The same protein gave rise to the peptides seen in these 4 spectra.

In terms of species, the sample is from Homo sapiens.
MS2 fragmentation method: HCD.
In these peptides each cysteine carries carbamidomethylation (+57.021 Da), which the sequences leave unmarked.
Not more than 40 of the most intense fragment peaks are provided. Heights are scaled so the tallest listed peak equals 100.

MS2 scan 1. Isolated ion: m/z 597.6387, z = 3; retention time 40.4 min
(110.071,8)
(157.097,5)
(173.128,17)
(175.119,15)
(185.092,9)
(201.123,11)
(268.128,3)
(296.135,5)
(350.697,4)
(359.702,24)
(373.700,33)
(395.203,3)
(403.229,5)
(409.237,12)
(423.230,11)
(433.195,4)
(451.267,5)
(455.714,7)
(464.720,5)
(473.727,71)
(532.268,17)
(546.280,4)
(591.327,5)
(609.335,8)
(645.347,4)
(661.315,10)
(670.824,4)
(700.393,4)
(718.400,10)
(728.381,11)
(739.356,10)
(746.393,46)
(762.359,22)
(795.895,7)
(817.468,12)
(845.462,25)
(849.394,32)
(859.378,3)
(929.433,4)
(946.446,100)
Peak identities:
| m/z | ion |
|---|---|
| 175.12 | y1 +R |
| 403.23 | y3 +ID |
| 532.27 | y4 +E |
| 661.32 | y5 +E |
| 762.36 | y6 +T |
| 849.39 | y7 +S |
| 946.45 | y8 +P |
| 473.73 | y8 2+ |
| 670.82 | y12 2+ |
| 739.36 | y13 2+ +H |
| 795.90 | y14 2+ +L |
| 201.12 | b2 +SL |
| 451.27 | b4 +LH |
| 609.34 | b6 +GT |
| 746.39 | b7 +H |
| 373.70 | b7 2+ |
| 845.46 | b8 +V |
| 423.23 | b8 2+ |
| 464.72 | y8-H2O 2+ |
| 591.33 | b6-H2O |
| 728.38 | b7-H2O |
| 173.13 | a2 |
| 718.40 | a7 |
| 817.47 | a8 |
| 157.10 | internal PS-CO |
| 185.09 | internal PS |
| 296.14 | internal HGT |
| 395.20 | internal GTHV |
| 433.20 | internal HGTH |
| 110.07 | imm H |
Candidates, best first:
1. SLLHGTHVPSTEEIDR (prob. 0.99)

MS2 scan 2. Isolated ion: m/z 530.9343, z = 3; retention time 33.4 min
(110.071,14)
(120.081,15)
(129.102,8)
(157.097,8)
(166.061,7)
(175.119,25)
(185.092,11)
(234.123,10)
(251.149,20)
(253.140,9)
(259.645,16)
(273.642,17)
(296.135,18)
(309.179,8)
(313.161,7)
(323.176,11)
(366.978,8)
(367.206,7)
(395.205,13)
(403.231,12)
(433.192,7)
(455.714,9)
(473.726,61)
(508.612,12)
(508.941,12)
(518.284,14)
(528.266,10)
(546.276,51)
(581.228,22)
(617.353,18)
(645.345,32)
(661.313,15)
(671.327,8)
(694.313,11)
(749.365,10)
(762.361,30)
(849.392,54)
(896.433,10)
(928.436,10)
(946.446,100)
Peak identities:
| m/z | ion |
|---|---|
| 175.12 | y1 +R |
| 403.23 | y3 +ID |
| 661.31 | y5 +EE |
| 762.36 | y6 +T |
| 849.39 | y7 +S |
| 946.45 | y8 +P |
| 473.73 | y8 2+ |
| 251.15 | b2 +LH |
| 546.28 | b5 +GTH |
| 273.64 | b5 2+ |
| 645.35 | b6 +V |
| 323.18 | b6 2+ |
| 928.44 | y8-H2O |
| 528.27 | b5-H2O |
| 518.28 | a5 |
| 617.35 | a6 |
| 157.10 | internal PS-CO |
| 185.09 | internal PS |
| 296.14 | internal HGT |
| 395.21 | internal GTHV |
| 433.19 | internal HGTH |
| 110.07 | imm H |
Candidates, best first:
1. LHGTHVPSTEEIDR (prob. 0.99)

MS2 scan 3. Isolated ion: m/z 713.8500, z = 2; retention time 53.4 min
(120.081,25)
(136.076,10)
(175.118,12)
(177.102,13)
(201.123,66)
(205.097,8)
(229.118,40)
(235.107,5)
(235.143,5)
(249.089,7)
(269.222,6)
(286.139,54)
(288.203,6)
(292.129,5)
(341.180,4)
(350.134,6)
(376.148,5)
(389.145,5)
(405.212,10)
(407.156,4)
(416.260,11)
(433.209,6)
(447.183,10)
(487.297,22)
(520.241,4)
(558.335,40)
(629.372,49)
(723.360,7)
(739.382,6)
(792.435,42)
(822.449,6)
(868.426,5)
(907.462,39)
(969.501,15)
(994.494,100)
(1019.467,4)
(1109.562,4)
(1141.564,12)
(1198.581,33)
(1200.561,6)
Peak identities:
| m/z | ion |
|---|---|
| 175.12 | y1 +R |
| 288.20 | y2 +L |
| 416.26 | y3 +Q |
| 487.30 | y4 +A |
| 558.34 | y5 +A |
| 629.37 | y6 +A |
| 792.44 | y7 +Y |
| 907.46 | y8 +D |
| 994.49 | y9 +S |
| 1141.56 | y10 +F |
| 1198.58 | y11 +G |
| 229.12 | b2 +DL |
| 286.14 | b3 +G |
| 433.21 | b4 +F |
| 520.24 | b5 +S |
| 201.12 | a2 |
| 405.21 | a4 |
| 177.10 | internal GF-CO |
| 205.10 | internal GF |
| 235.11 | internal FS |
| 292.13 | internal GFS |
| 350.13 | internal FSD |
| 407.16 | internal GFSD |
| 120.08 | imm F |
| 136.08 | imm Y |
Candidates, best first:
1. DLGFSDYAAAQLR (prob. 0.99)

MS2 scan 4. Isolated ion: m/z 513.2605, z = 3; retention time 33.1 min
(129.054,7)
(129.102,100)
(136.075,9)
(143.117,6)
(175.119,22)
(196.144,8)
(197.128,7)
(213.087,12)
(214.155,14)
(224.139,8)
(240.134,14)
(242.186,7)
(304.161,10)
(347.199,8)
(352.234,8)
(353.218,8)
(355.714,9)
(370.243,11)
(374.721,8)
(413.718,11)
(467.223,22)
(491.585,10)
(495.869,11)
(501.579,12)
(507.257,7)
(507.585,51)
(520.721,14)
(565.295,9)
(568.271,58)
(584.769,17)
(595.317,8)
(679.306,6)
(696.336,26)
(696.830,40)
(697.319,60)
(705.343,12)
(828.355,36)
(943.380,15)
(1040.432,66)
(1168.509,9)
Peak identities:
| m/z | ion |
|---|---|
| 175.12 | y1 +R |
| 304.16 | y2 +E |
| 467.22 | y3 +Y |
| 568.27 | y4 +T |
| 697.32 | y5 +E |
| 828.36 | y6 +M |
| 943.38 | y7 +D |
| 1040.43 | y8 +P |
| 520.72 | y8 2+ |
| 584.77 | y9 2+ +K |
| 705.34 | y11 2+ +QI |
| 370.24 | b3 +KQI |
| 355.71 | b6 2+ +KPD |
| 679.31 | y5-H2O |
| 696.34 | y11-H2O 2+ |
| 696.83 | y11-NH3 2+ |
| 240.13 | b2-NH3 |
| 352.23 | b3-H2O |
| 353.22 | b3-NH3 |
| 347.20 | b6-NH3 2+ |
| 507.26 | precursor-H2O 3+ |
| 507.59 | precursor-NH3 3+ |
| 213.09 | internal PD |
| 242.19 | internal IK |
| 136.08 | imm Y |
Candidates, best first:
1. KQIKPDMETYER (prob. 0.99)

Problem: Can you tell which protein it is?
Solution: Pre-mRNA-splicing factor SYF2 (SYF2, O95926).

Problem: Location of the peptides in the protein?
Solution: DLGFSDYAAAQLR (121-133), KQIKPDMETYER (140-151), SLLHGTHVPSTEEIDR (166-181), LHGTHVPSTEEIDR (168-181).

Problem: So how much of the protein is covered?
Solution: They account for 41 of the protein's 243 residues (17%).